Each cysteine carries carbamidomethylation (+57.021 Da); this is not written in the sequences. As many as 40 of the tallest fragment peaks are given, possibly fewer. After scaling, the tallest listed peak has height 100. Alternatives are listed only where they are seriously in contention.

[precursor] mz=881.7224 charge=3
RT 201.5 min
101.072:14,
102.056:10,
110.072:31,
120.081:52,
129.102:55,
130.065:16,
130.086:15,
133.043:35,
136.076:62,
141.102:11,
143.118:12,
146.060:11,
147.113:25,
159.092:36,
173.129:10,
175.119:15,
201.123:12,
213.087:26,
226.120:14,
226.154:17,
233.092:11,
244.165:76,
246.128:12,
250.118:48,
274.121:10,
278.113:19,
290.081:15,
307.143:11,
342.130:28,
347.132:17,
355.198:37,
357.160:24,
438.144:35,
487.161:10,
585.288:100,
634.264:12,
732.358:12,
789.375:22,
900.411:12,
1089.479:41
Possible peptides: {"NYCLTLWCENTVGDQGFPDEPK": 0.90}
Modified residues: only the fixed ones
Formula: C115H167N29O39S2
Monoisotopic mass: 2642.1417 Da
Error: +1.4 ppm
Share of listed intensity explained: 82%
Backbone bonds with an ion: 8 of 21
Observed mass: 2642.145 Da
Order not fixed by the main ion series: N1-Y2, L4-V12, G13-Q15, P18-E20
Peak labels: 585.288 y5, 244.165 y2, 136.076 immonium Y, 129.102 y1-H2O, 120.081 immonium F, 250.118 a2, 1089.479 y10, 355.198 y3-H2O, 159.092 immonium W, 133.043 immonium C(cam), 438.144 b3, 342.130 internal PDE, 213.087 internal PD, 147.113 y1, 789.375 y7, 278.113 b2, 226.154 y2-H2O, 290.081 internal CE, 130.086 y1-NH3, 101.072 immonium Q, 246.128 internal CL-CO, 732.358 y6, 900.411 y8-NH3, 201.123 internal TV, 634.264 b5-H2O, 274.121 internal CL, 173.129 internal TV-CO, 102.056 immonium E

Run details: The specimen is from Homo sapiens. Proteins were subjected to digestion with trypsin. Note that fragmentation was by HCD.